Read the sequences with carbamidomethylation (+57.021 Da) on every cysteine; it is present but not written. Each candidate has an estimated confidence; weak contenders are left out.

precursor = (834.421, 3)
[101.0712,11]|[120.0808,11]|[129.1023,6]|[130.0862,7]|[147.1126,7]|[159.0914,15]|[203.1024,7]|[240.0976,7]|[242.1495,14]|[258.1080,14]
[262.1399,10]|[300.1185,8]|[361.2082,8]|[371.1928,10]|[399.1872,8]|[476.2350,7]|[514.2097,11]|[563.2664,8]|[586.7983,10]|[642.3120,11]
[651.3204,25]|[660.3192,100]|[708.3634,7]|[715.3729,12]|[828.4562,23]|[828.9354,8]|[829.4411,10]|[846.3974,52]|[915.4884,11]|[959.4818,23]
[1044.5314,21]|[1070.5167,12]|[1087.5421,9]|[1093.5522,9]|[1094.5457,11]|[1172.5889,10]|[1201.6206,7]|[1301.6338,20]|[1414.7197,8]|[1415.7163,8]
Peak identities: {"imm(Q)": 101.0712, "y1-H2O": 129.1023, "y1-NH3": 130.0862, "y1": 147.1126, "imm(W)": 159.0914, "b2": 203.1024, "internal-EQ-H2O": 240.0976, "internal-LQ": 242.1495, "internal-EQ": 258.1080, "y2": 262.1399, "internal-PSD": 300.1185, "y3": 361.2082, "internal-QQ(deam)L": 371.1928, "internal-PSDV": 399.1872, "y4": 476.2350, "y5": 563.2664, "b11++": 586.7983, "y6-H2O": 642.3120, "b12++": 651.3204, "y6": 660.3192, "b7": 715.3729, "b8": 828.4562, "y7": 846.3974, "b9": 915.4884, "y8": 959.4818, "b10": 1044.5314, "y9-NH3": 1070.5167, "y9": 1087.5421, "b11": 1172.5889, "b12": 1301.6338, "b13": 1414.7197, "b13 iso1": 1415.7163}
Proposed sequence: TTGARVELSEQQ(deam)LQLWPSDVDK 0.99
PTMs: deamidation on Q12
Formula: C108H173N29O39
Bond coverage: 16 of 21
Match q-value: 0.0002
Source protein: 2',3'-cyclic-nucleotide 3'-phosphodiesterase (CNP, P09543)
Protein positions: 295-316
Neutral mass: 2500.241 Da
Order not shown by the fragments: G3-E7

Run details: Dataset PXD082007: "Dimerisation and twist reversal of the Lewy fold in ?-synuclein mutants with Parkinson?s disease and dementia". Sample organism: Homo sapiens. Sample details: material: brain; extract: sarkosyl-insoluble fraction; clinical group: Parkinson's disease; method: label-free LC-MS/MS, Q Exactive Plus. Proteins were cut into peptides with trypsin. The peptide ions were fragmented by HCD.